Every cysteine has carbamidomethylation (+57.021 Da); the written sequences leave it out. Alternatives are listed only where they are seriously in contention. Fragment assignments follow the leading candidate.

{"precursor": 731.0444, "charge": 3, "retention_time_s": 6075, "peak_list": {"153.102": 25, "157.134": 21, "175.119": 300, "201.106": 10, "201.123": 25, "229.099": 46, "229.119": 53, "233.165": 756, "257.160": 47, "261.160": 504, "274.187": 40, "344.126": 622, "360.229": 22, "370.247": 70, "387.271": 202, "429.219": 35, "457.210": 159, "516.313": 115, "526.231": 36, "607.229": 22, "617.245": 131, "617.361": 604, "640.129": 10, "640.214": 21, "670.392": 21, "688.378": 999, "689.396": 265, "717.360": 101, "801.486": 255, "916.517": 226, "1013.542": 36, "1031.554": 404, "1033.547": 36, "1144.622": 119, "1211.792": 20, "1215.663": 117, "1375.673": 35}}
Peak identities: {"175.119": "y1", "274.187": "y2", "387.271": "y3", "516.313": "y4", "617.361": "y5", "801.486": "y7", "916.517": "y8", "1144.622": "y10", "1215.663": "y11", "1375.673": "y12", "261.160": "b2", "360.229": "b3", "257.160": "y2-NH3", "370.247": "y3-NH3", "670.392": "y6-H2O", "233.165": "a2", "201.106": "int(PM-CO)", "201.123": "int(DL-CO)", "229.099": "int(PM)", "229.119": "int(DL)", "344.126": "int(PMD)", "457.210": "int(PMDL)", "617.245": "int(PMDLC)"}
Matches:
  FIVPMDLCALDDLATELVR - 0.99
Precursor mass error: +2.2 ppm
Share of listed intensity explained: 69%
Bonds covered: 12 of 18
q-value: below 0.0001
Protein match: Hyperosmolality-gated Ca2+ permeable channel 4.1 (OSCA4.1, Q9SZT4)
Position in protein: 238-256
Precursor neutral mass: 2190.111 Da

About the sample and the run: Biological source: Arabidopsis thaliana. Conditions of this sample: strain: Col-0; material: roots; treatment: naphthyl acetic acid; dose: 5 µM; time: 3 days after treatment (17 days growth); medium: 0.3x Murashige and Skoog, 1% sucrose, liquid; extract: anti-GFP co-immunoprecipitation of crosslinked microsomes. The protease used was trypsin. Measurements were performed with Q Exactive as the instrument.